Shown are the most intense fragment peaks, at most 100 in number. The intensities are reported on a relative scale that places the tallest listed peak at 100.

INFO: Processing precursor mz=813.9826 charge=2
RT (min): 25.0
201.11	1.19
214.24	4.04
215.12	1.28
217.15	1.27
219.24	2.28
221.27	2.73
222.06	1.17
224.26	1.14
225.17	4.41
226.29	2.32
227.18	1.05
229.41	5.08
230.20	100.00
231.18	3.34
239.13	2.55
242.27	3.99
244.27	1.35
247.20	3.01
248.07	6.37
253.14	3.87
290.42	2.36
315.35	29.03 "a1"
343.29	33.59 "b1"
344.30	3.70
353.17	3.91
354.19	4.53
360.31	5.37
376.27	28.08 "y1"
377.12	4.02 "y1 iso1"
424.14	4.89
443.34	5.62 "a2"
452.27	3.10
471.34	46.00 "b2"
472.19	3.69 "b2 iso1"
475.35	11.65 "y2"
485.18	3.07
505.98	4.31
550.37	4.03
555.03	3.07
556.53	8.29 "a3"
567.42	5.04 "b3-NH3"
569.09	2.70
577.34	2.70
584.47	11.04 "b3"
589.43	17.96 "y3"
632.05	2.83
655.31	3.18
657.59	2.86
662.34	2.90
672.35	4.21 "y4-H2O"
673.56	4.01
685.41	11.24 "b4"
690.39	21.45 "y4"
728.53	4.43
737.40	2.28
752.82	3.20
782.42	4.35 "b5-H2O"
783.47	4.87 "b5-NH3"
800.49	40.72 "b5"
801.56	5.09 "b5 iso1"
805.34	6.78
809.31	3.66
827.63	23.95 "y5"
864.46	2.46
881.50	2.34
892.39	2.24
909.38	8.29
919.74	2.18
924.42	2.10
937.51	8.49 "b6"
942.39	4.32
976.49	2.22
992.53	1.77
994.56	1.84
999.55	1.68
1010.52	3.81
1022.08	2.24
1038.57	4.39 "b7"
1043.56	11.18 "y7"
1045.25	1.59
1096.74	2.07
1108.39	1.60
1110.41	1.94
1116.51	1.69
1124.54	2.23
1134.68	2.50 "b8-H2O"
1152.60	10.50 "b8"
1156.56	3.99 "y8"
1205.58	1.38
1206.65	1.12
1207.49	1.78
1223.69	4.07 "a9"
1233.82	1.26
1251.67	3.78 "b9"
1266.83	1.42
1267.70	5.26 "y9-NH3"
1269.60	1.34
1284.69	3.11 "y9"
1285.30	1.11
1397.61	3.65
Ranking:
- (+229.16)-IQLTDHTNVK(+229.16) [near certain, 99%]
PTMs: a TMT 6/10/11-plex tag on the N-terminus and a TMT 6/10/11-plex tag on K10; Molecular formula: C66[13C]8H125N17[15N]2O21; Theoretical neutral mass: 1625.9507 Da; Species: Mus musculus

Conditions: Sample from Mus musculus. The digesting enzyme was trypsin. The spectra were recorded on Orbitrap Eclipse. Fragment m/z values are accurate only to about 0.5.